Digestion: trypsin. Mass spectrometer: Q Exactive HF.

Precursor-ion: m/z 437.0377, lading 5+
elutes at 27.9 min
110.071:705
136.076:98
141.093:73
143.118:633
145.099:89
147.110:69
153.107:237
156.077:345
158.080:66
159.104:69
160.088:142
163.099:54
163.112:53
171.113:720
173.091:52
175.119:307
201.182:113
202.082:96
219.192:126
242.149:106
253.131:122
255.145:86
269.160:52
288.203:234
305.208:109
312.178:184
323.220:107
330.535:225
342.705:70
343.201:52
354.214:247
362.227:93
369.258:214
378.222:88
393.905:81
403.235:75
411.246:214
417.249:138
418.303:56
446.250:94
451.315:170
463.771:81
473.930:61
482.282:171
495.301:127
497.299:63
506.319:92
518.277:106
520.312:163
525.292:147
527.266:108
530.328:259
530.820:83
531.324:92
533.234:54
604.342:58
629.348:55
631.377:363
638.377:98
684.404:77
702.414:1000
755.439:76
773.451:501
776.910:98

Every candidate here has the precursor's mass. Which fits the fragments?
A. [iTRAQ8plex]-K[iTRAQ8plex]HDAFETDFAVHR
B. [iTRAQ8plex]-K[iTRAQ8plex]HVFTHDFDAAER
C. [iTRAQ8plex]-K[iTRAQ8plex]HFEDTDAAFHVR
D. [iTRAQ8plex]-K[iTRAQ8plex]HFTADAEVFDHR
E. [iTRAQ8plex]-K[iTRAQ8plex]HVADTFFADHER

A, peptide [iTRAQ8plex]-K[iTRAQ8plex]HDAFETDFAVHR. Looking at matched b and y ions, we get 14 for A, 2 for B, 6 for C, 3 for D and 2 for E.

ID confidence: secure
Labelled peaks: 110.071 imm(H), 175.119 y1, 312.178 y2, 330.535 b3^3+, 354.214 b4^3+, 369.258 b1^2+, 403.235 b5^3+, 411.246 y3, 446.250 b6^3+, 482.282 y4, 495.301 b3^2+, 518.277 b8^3+, 530.820 b4^2+, 531.324 b4^2+ M+1, 629.348 y5, 776.910 b8^2+